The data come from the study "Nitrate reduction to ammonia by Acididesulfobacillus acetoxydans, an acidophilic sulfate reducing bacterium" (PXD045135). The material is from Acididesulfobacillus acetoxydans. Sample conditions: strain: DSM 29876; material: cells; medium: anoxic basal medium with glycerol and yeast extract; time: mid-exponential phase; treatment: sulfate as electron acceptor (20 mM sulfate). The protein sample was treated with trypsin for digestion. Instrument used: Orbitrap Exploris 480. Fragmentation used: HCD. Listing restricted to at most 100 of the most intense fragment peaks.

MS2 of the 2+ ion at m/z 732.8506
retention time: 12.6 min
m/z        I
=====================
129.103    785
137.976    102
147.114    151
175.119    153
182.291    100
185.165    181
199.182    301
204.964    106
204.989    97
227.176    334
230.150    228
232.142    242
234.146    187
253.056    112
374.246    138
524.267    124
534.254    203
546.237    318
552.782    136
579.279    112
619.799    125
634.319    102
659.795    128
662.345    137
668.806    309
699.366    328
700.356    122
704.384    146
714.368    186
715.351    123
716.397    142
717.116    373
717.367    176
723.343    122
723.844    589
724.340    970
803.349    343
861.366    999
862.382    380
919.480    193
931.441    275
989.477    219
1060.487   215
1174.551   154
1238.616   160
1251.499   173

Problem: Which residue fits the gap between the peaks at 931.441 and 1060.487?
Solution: The match is glutamate (E): gap 129.046, residue mass 129.043.

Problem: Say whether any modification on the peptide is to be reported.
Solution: Affirmative: cyclisation to pyroglutamate on the N-terminus.

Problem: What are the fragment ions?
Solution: 147.114 y1 +K, 234.146 y2 +S, 534.254 y5 +ENG, 662.345 y6 +K, 919.480 y8 +AW, 546.237 b4, 803.349 b6 +AW, 931.441 b7 +K, 1060.487 b8 +E, 1174.551 b9 +N, 659.795 b11(2+) +GS, 129.103 y1-H2O, 723.844 parent-H2O(2+), 724.340 parent-NH3(2+)

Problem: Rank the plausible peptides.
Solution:
#1 (pyro)-QRYDAWKENGSK, 99%